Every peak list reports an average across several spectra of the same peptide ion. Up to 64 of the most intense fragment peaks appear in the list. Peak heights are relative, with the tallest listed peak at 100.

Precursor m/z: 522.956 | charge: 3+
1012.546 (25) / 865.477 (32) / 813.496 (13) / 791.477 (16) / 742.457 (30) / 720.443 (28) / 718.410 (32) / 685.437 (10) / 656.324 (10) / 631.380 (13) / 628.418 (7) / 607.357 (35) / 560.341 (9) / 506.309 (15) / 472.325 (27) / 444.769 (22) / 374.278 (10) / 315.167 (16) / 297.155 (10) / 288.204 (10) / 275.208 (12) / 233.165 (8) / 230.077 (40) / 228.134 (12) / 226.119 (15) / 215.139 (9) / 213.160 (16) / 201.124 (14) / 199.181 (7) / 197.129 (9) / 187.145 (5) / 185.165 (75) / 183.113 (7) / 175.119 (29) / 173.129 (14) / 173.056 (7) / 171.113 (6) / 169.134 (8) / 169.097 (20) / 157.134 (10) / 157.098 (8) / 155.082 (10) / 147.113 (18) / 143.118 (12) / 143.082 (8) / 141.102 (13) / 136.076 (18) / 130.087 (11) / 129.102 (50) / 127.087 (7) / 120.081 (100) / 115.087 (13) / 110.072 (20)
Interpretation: VLDGGLFFSAADVKK [near certain, 99%]
Formula: C73H115N17O21
Bond coverage: 9 of 14
Protein: Probable diguanylate cyclase DgcI (dgcI, P75801)
Taxon: Escherichia coli
What each peak is:
147.113  y1
275.208  y2
374.278  y3
560.341  y5
631.380  y6
718.410  y7
865.477  y8
1012.546  y9
213.160  b2
129.102  y1-H2O
130.087  y1-NH3
185.165  a2
228.134  internal GGL
230.077  internal DGG
120.081  imm. F

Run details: Sample source (organism): Escherichia coli. Fragmented using HCD.